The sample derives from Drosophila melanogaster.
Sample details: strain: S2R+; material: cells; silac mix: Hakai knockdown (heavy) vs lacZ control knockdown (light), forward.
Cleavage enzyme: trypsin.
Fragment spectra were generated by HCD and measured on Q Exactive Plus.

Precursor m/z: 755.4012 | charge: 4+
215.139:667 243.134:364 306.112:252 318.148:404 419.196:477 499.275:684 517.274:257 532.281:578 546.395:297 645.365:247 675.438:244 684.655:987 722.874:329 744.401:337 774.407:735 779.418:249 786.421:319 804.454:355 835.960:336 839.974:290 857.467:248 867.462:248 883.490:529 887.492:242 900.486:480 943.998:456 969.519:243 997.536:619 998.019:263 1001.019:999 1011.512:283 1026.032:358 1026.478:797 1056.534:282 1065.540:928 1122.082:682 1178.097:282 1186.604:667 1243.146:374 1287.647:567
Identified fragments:
m/z 517.274: y4
m/z 744.401: y6 +NL
m/z 900.486: y8 +GV
m/z 997.536: y9 +P
m/z 499.275: y9++
m/z 804.454: y14++
m/z 839.974: y15++ +A
m/z 883.490: y16++ +S
m/z 1026.032: y18++ +GC(nem)
m/z 779.418: y21+++ +LAT
m/z 867.462: b7
m/z 1011.512: b17++
Leading candidate: YDKIYLATGC(nem)SAFRPPIPGVNLENVR [strong]
Modified residues: N-ethylmaleimide on C10
Molecular formula: C137H212N36O39S
Theoretical neutral mass: 3017.5433 Da
Mass error: +10.7 ppm
Intensity explained: 26%
Bond coverage: 10 of 25
Residues whose order the peaks leave open: Y1-Y5, L6-A7, G9-C10, F13-I17, G19-V20, N21-L22, E23-R26